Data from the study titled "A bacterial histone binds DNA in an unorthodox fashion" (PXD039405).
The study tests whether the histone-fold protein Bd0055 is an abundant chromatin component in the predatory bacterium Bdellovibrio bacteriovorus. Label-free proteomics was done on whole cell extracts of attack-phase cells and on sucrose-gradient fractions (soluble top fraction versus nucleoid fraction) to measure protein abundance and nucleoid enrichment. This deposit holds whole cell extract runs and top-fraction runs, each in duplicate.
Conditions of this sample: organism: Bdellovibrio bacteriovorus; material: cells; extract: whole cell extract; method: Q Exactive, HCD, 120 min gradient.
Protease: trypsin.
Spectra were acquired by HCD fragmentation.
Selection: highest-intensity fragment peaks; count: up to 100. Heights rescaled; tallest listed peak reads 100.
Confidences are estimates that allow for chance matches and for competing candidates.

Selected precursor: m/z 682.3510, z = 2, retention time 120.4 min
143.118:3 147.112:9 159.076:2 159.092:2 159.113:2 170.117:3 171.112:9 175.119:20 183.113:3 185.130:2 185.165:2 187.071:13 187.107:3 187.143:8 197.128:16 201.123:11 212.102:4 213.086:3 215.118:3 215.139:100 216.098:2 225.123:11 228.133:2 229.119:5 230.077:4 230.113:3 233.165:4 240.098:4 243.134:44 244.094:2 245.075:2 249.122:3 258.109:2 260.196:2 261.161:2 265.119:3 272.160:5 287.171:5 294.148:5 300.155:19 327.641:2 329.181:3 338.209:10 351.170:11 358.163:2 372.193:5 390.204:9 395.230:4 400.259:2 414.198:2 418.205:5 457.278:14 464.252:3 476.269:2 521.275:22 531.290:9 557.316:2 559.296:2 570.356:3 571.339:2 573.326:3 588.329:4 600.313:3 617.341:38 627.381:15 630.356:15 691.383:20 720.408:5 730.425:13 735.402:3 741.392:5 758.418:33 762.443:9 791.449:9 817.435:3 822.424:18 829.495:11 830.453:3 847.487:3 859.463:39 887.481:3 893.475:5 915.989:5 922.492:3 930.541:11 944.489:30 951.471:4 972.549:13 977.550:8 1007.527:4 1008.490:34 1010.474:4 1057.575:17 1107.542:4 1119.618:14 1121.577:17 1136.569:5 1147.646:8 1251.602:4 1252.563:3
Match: EILGEMGLGLGM(+15.99)K
Chance of being right: 99%
Monoisotopic mass: 1362.6887 Da; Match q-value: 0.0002; Observed mass: 1362.687 Da; Residues the ladder does not order: E1-I2, G7-L8
Matched peaks: 147.112 [y(1)], 215.139 [a(2)], 225.123 [b(2)-H2O], 228.133 [int GLG], 243.134 [b(2)], 287.171 [y(3)-CH4SO], 294.148 [y(2)], 300.155 [int LGE], 338.209 [b(3)-H2O], 351.170 [y(3)], 395.230 [b(4)-H2O], 400.259 [y(4)-CH4SO], 457.278 [y(5)-CH4SO], 464.252 [y(4)], 521.275 [y(5)], 617.341 [y(6)-NH3], 627.381 [y(7)-CH4SO], 691.383 [y(7)], 822.424 [y(8)], 944.489 [y(10)-CH4SO], 951.471 [y(9)], 1008.490 [y(10)], 1057.575 [y(11)-CH4SO], 1121.577 [y(11)]